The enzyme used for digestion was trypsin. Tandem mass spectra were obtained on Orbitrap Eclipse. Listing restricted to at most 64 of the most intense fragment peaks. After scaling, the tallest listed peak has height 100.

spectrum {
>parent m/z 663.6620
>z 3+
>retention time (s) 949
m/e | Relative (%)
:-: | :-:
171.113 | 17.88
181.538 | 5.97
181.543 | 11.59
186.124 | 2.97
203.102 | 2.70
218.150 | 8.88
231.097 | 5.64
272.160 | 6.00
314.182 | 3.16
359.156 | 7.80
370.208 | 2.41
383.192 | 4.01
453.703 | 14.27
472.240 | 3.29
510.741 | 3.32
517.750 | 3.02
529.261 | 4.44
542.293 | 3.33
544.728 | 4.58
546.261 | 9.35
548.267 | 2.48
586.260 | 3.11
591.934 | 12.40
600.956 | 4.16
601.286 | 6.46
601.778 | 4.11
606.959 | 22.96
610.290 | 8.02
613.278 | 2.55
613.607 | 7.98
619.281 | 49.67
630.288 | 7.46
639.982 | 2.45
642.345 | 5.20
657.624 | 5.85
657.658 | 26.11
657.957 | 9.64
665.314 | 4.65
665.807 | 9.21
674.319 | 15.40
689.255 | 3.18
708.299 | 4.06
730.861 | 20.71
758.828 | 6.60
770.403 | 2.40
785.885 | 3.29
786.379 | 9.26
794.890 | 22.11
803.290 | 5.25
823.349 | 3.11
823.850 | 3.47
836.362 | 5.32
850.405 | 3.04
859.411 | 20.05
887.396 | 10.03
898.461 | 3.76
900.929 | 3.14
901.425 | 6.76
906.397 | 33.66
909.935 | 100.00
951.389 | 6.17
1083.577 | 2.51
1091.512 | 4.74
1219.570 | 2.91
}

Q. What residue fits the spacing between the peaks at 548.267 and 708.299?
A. Difference 160.032, in line with cysteine (C) with carbamidomethylation (residue mass 160.031).

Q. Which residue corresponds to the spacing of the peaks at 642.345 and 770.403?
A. With a residue mass of 128.059, glutamine (Q) matches the gap of 128.058.

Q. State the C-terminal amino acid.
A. That is lysine (K).

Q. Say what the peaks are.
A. 218.150 y2 +AK; 548.267 y6; 708.299 y7 +C(+57.02); 906.397 y9 +PT; 453.703 y9 2+; 517.750 y10 2+ +K; 1091.512 y11 +G; 546.261 y11 2+; 1219.570 y12 +Q; 610.290 y12 2+; 674.319 y13 2+ +Q; 730.861 y14 2+ +L; 794.890 y15 2+ +Q; 859.411 y16 2+ +E; 909.935 y17 2+ +T; 606.959 y17 3+; 639.982 y18 3+ +V; 171.113 b2 +AV; 272.160 b3 +T; 529.261 b5 +EQ; 642.345 b6 +L; 770.403 b7 +Q; 898.461 b8 +Q; 1083.577 b10 +GK; 542.293 b10 2+; 601.286 y12-H2O 2+; 601.778 y12-NH3 2+; 665.314 y13-H2O 2+; 665.807 y13-NH3 2+; 785.885 y15-H2O 2+; 786.379 y15-NH3 2+; 850.405 y16-H2O 2+; 900.929 y17-H2O 2+; 901.425 y17-NH3 2+; 383.192 b4-H2O; 657.658 p-H2O 3+; 186.124 internal GK; 203.102 internal TE-CO; 231.097 internal TE; 314.182 internal QGK; 359.156 internal TEQ; 370.208 internal QLQ; 472.240 internal TEQL

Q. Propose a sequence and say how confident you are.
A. AVTEQLQQGKPTC(+57.02)ASGDAK 0.99